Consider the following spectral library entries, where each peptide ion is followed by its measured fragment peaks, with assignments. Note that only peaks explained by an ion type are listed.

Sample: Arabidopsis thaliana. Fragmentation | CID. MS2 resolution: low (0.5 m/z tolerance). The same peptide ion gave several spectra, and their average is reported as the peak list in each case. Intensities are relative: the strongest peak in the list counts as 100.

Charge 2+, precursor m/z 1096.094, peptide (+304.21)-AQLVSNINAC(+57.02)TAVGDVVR
976.53/19.3 [y9], 1144.73/21.3 [b8], 1161.53/56.5 [y11], 1388.69/25.1 [y13], 1459.72/10.6 [b11-17],
1475.80/100.0 [y14], 1574.82/44.7 [y15], 1687.89/24.5 [y16], 1799.00/19.5 [y17-17], 1799.93/15.1 [y17-17 iso1],
1818.98/18.8 [b15]
Estimated confidence: 0.99

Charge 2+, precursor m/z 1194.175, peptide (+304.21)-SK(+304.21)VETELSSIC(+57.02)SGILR
705.62/50.1 [y6], 992.48/58.6 [y9], 1052.76/48.9 [b4], 1053.86/26.5 [b4 iso1], 1105.67/100.0 [y10],
1185.03/58.2 [prec-18^2], 1282.82/46.7 [b6], 1446.77/31.6 [y13-18], 1447.84/28.2 [y13-18 iso1], 1465.89/50.8 [b8-17],
1466.82/26.8 [b8-17 iso1], 1563.88/43.3 [y14], 1565.00/30.1 [y14 iso1], 1666.07/16.7 [b10-17]
Estimated confidence: 0.99